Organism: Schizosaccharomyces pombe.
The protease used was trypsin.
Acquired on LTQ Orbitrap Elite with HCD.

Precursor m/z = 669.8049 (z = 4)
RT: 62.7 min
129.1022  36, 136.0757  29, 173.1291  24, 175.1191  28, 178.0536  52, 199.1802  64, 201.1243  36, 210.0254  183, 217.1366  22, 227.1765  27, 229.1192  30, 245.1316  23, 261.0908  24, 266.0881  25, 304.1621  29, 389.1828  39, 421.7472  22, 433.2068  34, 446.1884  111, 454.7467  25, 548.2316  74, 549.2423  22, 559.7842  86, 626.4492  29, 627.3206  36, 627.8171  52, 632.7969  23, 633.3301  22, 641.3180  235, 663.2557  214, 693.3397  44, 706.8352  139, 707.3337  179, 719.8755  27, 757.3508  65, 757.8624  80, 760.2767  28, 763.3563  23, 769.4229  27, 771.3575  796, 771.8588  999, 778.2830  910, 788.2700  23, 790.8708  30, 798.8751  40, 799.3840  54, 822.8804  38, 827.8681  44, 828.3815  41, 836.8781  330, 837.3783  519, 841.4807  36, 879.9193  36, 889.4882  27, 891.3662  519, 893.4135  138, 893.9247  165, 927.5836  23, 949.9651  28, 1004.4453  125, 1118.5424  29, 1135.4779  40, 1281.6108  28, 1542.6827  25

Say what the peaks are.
{"175.1191": "y1 +R", "304.1621": "y2 +E", "433.2068": "y3 +E", "548.2316": "y4 +D", "663.2557": "y5 +D", "778.2830": "y6 +D", "891.3662": "y7 +I", "446.1884": "y7 2+", "1004.4453": "y8 +L", "1135.4779": "y9 +M", "559.7842": "b10 2+", "1281.6108": "b11 +Y", "641.3180": "b11 2+", "706.8352": "b12 2+ +M", "771.3575": "b13 2+ +E", "836.8781": "b14 2+ +M", "893.4135": "b15 2+ +L", "949.9651": "b16 2+ +I", "760.2767": "y6-H2O", "632.7969": "b11-NH3 2+", "827.8681": "b14-H2O 2+", "199.1802": "int. LI-CO", "201.1243": "int. ID-CO", "217.1366": "int. ML-CO", "227.1765": "int. LI", "229.1192": "int. ID", "245.1316": "int. ML", "261.0908": "int. ME", "136.0757": "imm Y", "707.3337": "b12 2+ 13C", "771.8588": "b13 2+ 13C", "837.3783": "b14 2+ 13C"}

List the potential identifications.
{"KYIYGGHVAEYMEMLIDDDEER": "firm"}

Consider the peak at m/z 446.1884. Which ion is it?
The ion observed at m/z 446.1884 is y7 2+. It represents the last 7 residues (IDDDEER), charge 2+.

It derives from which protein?
Large ribosomal subunit protein uL18A (rpl501, P52822), residues 197 to 218; number of other genes with the same peptide: 1.

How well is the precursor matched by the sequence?
Theoretical m/z 669.8044; mass error +0.8 ppm.

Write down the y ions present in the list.
y1, y2, y3, y4, y5, y6, y7, y8 and y9.